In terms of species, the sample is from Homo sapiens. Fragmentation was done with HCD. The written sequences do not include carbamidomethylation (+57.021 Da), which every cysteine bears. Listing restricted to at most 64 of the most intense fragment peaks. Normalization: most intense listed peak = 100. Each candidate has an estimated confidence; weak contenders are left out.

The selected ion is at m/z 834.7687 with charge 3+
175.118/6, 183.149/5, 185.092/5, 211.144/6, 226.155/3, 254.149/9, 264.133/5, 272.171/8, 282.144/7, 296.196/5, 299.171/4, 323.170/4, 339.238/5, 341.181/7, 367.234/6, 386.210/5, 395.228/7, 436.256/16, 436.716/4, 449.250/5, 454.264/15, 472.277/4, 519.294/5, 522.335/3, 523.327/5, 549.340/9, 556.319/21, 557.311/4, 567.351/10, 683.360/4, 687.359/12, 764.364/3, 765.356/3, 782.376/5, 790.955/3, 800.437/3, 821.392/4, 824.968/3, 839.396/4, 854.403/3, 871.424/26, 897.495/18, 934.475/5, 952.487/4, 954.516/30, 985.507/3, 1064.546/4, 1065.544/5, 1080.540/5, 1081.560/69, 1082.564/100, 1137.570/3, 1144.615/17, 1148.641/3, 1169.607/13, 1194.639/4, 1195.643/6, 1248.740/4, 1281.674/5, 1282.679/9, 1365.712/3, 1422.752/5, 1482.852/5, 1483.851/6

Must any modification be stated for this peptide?
Negative.

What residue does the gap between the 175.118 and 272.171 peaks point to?
A residue mass of 97.053, that of proline (P), matches the observed gap of 97.053.

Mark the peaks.
175.118 is y1 +R; 272.171 is y2 +P; 386.210 is y3 +N; 556.319 is y5 +GL; 687.359 is y6 +M; 800.437 is y7 +L; 897.495 is y8 +P; 449.250 is y8^2+; 954.516 is y9 +G; 1082.564 is y10 +Q; 1169.607 is y11 +S; 1365.712 is y13 +PV; 683.360 is y13^2+; 1422.752 is y14 +G; 299.171 is b3 +GIQ; 782.376 is b9; 839.396 is b10 +G; 952.487 is b11 +I; 1080.540 is b12 +Q; 1137.570 is b13 +G; 1065.544 is y10-17; 282.144 is b3-17; 764.364 is b9-18; 765.356 is b9-17; 821.392 is b10-18; 934.475 is b11-18; 183.149 is int. PL-28; 211.144 is int. PL; 254.149 is int. GPV; 341.181 is int. GPVS

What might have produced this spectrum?
GIQGGPGSQGIQGPVSQGPLMGLNPR 99%

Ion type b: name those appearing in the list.
b3, b9, b10, b11, b12 and b13.

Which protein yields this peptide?
pre-mRNA 3' end processing protein WDR33 (WDR33, Q9C0J8), residues 757 to 782.

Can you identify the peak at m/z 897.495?
mz=897.495; ion=y8; description=the last 8 residues (PLMGLNPR), charge 1+